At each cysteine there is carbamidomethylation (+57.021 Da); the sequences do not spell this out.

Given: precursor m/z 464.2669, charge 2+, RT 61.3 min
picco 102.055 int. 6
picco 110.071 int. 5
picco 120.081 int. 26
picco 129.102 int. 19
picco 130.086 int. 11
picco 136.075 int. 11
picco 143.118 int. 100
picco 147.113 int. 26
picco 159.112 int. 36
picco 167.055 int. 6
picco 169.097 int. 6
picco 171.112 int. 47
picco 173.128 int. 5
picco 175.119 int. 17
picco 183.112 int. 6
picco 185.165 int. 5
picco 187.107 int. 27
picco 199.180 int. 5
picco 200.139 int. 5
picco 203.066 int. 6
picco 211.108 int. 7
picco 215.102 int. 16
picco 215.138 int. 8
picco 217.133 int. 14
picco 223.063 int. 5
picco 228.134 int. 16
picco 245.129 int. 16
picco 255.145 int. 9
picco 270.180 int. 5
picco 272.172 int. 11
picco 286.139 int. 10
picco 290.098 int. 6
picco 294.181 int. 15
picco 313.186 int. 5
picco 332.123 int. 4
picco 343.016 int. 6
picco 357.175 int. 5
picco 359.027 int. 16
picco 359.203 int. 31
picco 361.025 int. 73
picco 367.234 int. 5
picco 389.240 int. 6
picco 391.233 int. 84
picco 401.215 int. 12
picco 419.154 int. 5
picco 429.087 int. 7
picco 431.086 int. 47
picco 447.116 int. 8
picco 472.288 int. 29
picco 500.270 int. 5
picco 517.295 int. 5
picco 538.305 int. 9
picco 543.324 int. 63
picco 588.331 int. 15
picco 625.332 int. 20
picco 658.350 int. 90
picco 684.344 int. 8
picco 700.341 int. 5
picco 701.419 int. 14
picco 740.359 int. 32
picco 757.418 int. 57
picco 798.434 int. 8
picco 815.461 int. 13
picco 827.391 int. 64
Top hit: GIVDALSPR [0.99]
PTMs: none
Theoretical neutral mass: 926.5185 Da
Explained intensity: 38%
From protein: CG-1 domain-containing protein (AXG93_3016s1380, A0A176WCI9)
Measured neutral mass: 926.519 Da
Order not shown by the fragments: G1-I2
Marked peaks:
picco 102.055 int. 6 "unknown"
picco 110.071 int. 5 "unknown"
picco 120.081 int. 26 "unknown"
picco 129.102 int. 19 "unknown"
picco 130.086 int. 11 "unknown"
picco 136.075 int. 11 "unknown"
picco 143.118 int. 100 "a2"
picco 147.113 int. 26 "unknown"
picco 159.112 int. 36 "unknown"
picco 167.055 int. 6 "unknown"
picco 169.097 int. 6 "unknown"
picco 171.112 int. 47 "b2"
picco 173.128 int. 5 "unknown"
picco 175.119 int. 17 "y1"
picco 183.112 int. 6 "unknown"
picco 185.165 int. 5 "unknown"
picco 187.107 int. 27 "unknown"
picco 199.180 int. 5 "unknown"
picco 200.139 int. 5 "unknown"
picco 203.066 int. 6 "unknown"
picco 211.108 int. 7 "unknown"
picco 215.102 int. 16 "unknown"
picco 215.138 int. 8 "unknown"
picco 217.133 int. 14 "unknown"
picco 223.063 int. 5 "unknown"
picco 228.134 int. 16 "y4-NH3++"
picco 245.129 int. 16 "unknown"
picco 255.145 int. 9 "y2-NH3"
picco 270.180 int. 5 "b3"
picco 272.172 int. 11 "y2"
picco 286.139 int. 10 "VDA internal"
picco 290.098 int. 6 "unknown"
picco 294.181 int. 15 "unknown"
picco 313.186 int. 5 "unknown"
picco 332.123 int. 4 "unknown"
picco 343.016 int. 6 "unknown"
picco 357.175 int. 5 "unknown"
picco 359.027 int. 16 "unknown"
picco 359.203 int. 31 "y3"
picco 361.025 int. 73 "unknown"
picco 367.234 int. 5 "unknown"
picco 389.240 int. 6 "unknown"
picco 391.233 int. 84 "unknown"
picco 401.215 int. 12 "unknown"
picco 419.154 int. 5 "unknown"
picco 429.087 int. 7 "unknown"
picco 431.086 int. 47 "unknown"
picco 447.116 int. 8 "unknown"
picco 472.288 int. 29 "y4"
picco 500.270 int. 5 "unknown"
picco 517.295 int. 5 "unknown"
picco 538.305 int. 9 "unknown"
picco 543.324 int. 63 "y5"
picco 588.331 int. 15 "unknown"
picco 625.332 int. 20 "unknown"
picco 658.350 int. 90 "y6"
picco 684.344 int. 8 "unknown"
picco 700.341 int. 5 "unknown"
picco 701.419 int. 14 "unknown"
picco 740.359 int. 32 "unknown"
picco 757.418 int. 57 "y7"
picco 798.434 int. 8 "unknown"
picco 815.461 int. 13 "unknown"
picco 827.391 int. 64 "unknown"

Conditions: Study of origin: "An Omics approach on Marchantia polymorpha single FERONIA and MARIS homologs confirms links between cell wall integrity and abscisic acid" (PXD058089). The sample material stems from Marchantia polymorpha. Recorded for this sample: run type: fraction series; material: thallus with rhizoids; pooled conditions: Tak-1, Tak-2, Mpfer-1, Mpmri-1; extract: strong cation exchange fractionation; fraction: SCX fraction 7. Proteolysis: trypsin. The peptide ions were fragmented by HCD; the mass spectrometer was Q Exactive Plus.